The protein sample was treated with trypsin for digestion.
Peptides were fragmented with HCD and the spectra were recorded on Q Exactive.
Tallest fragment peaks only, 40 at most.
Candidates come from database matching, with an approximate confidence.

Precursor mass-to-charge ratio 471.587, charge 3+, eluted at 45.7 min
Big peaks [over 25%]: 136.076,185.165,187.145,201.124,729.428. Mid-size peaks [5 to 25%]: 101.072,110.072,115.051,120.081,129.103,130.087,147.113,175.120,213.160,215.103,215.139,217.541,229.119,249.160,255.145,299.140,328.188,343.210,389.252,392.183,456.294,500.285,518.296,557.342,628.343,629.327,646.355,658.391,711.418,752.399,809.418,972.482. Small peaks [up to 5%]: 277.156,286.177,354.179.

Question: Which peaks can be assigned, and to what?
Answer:
  147.113 y1 +K
  389.252 y2 +K(gg)
  518.296 y3 +E
  646.355 y4 +Q
  809.418 y5 +Y
  972.482 y6 +Y
  213.160 b2 +LV
  328.188 b3 +D
  129.103 y1-H2O
  130.087 y1-NH3
  500.285 y3-H2O
  628.343 y4-H2O
  629.327 y4-NH3
  185.165 a2
  201.124 int(DL-CO)
  215.103 int(VD)
  229.119 int(DL)
  249.160 int(LY-CO)
  277.156 int(LY)
  392.183 int(DLY)
  101.072 imm Q
  136.076 imm Y

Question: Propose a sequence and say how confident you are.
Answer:
  LVDLYYQEK(gg)K - 0.99
Probable second peptide in the scan: TLATTLAPR [z=2] - y1 175.120, b2 215.139, b3 286.177, y3 343.210, y4 456.294, y5 557.342, y6 658.391, y7 729.428